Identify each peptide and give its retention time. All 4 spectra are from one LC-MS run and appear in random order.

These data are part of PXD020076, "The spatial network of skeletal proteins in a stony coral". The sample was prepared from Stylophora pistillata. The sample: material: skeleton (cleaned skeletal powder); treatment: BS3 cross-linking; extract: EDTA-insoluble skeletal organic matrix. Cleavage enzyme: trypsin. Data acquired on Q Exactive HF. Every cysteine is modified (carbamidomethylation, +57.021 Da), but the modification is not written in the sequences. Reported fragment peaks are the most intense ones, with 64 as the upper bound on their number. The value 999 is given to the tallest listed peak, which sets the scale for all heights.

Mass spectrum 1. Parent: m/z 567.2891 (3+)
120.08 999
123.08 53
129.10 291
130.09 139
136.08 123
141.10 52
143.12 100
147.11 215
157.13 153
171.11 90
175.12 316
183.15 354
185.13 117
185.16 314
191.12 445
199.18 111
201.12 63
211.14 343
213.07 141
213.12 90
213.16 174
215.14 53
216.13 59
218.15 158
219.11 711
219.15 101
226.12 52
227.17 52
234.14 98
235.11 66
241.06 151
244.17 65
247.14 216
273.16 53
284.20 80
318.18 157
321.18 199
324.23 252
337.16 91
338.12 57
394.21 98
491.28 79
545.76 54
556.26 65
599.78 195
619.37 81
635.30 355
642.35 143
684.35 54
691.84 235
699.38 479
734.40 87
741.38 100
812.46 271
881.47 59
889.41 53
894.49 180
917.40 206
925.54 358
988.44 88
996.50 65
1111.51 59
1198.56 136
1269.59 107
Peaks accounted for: F immonium (120.08), y1-H2O (129.10), y1-NH3 (130.09), internal AV-CO (143.12), y1 (147.11), internal LA-CO (157.13), internal AV (171.11), internal LA (185.13), internal VL-CO (185.16), a2 (191.12), internal VL (213.16), y2-H2O (216.13), b2 (219.11), y2 (234.14), internal AVL (284.20), b3 (318.18), y3 (321.18), y5 (491.28), y10 2+ (556.26), y11 2+ (599.78), y6 (619.37), y12 2+ (635.30), y13 2+ (691.84), y7 (734.40), y14 2+ (741.38), y8 (881.47), y9 (996.50), y11 (1198.56), y12 (1269.59)
Candidate: FAVLASDDFDKAVSSK
Confidence: 0.99
RT (min): 77.7

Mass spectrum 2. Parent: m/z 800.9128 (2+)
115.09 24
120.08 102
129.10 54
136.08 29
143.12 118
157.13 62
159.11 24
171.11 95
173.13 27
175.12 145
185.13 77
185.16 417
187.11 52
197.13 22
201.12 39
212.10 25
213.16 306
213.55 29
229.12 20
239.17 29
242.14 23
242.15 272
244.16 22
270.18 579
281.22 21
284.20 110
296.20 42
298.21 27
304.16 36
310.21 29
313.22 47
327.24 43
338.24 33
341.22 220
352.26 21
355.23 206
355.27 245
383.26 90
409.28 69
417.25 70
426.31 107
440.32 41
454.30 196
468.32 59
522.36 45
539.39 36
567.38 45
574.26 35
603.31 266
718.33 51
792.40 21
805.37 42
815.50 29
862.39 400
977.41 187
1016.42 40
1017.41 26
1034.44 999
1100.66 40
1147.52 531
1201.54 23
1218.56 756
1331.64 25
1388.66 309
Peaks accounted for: internal IG-CO (143.12), internal IA-CO (157.13), internal IG (171.11), y1 (175.12), internal IA (185.13), a2 (185.16), b2 (213.16), internal GIA (242.15), b3 (270.18), internal IGI (284.20), internal IAL (298.21), y2 (304.16), internal IGIA (355.23), a4 (355.27), b4 (383.26), y3 (417.25), a5 (426.31), b5 (454.30), a6 (539.39), b6 (567.38), y11 2+ (574.26), y5 (603.31), y6 (718.33), p-NH3 2+ (792.40), y7 (805.37), y8 (862.39), y9 (977.41), y10-H2O (1016.42), y10-NH3 (1017.41), y10 (1034.44), y11 (1147.52), y12 (1218.56), y13 (1331.64), y14 (1388.66)
Candidate: VIGIALGDGSDGELER
Confidence: 0.99
RT (min): 79.2

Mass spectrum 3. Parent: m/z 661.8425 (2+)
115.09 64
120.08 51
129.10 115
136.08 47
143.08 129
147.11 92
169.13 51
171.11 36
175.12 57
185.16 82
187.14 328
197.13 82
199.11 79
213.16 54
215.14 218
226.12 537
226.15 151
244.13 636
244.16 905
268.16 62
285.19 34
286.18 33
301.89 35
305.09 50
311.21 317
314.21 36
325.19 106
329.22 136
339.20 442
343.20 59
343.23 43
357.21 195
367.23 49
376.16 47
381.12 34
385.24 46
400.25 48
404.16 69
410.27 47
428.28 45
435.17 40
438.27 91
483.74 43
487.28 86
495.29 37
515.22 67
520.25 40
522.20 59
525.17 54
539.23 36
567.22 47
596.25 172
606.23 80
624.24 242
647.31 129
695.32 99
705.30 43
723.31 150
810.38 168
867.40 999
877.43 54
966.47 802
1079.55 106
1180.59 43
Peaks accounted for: a2 (115.09), y1-H2O (129.10), Y immonium (136.08), b2 (143.08), y1 (147.11), internal VP-CO (169.13), internal IV-CO (185.16), internal TI-CO (187.14), internal VP (197.13), internal IV (213.16), internal TI (215.14), b3-H2O (226.12), y2-H2O (226.15), b3 (244.13), y2 (244.16), internal ATI-H2O (268.16), internal ATI (286.18), internal CSG (305.09), internal TIV (314.21), a4 (329.22), b4-H2O (339.20), y3 (343.23), b4 (357.21), internal GYC (381.12), internal ATIV (385.24), y4 (400.25), internal CSGV (404.16), b5-H2O (438.27), y9 2+ (483.74), y5 (487.28), b6-H2O (495.29), y6 (647.31), y7 (810.38), y8 (867.40), y9 (966.47), y10 (1079.55), y11 (1180.59)
Candidate: AATIVGYCSGVPK
Confidence: 0.99
RT (min): 54.6

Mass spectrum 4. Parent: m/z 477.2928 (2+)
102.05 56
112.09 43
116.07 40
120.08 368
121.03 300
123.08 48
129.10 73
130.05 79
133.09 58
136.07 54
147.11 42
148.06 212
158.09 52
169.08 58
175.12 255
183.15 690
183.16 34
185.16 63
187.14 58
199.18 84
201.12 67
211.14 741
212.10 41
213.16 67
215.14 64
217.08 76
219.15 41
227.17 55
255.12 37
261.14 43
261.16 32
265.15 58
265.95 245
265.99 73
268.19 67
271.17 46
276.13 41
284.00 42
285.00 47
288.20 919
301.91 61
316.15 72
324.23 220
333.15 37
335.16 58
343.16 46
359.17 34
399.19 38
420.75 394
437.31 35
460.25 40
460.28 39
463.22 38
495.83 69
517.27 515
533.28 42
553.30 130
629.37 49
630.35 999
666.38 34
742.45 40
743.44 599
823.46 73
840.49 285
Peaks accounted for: R-NH3 immonium (112.09), y1-NH3 (158.09), y1 (175.12), a2 (183.15), internal IL-CO (199.18), b2 (211.14), internal IL (227.17), y2-NH3 (271.17), y2 (288.20), b3 (324.23), internal LDN (343.16), y7 2+ (420.75), b5 (553.30), y5 (630.35), b6 (666.38), y6 (743.44), y7-NH3 (823.46), y7 (840.49)
Candidate: LPLDNILR
Confidence: 0.98
RT (min): 80.2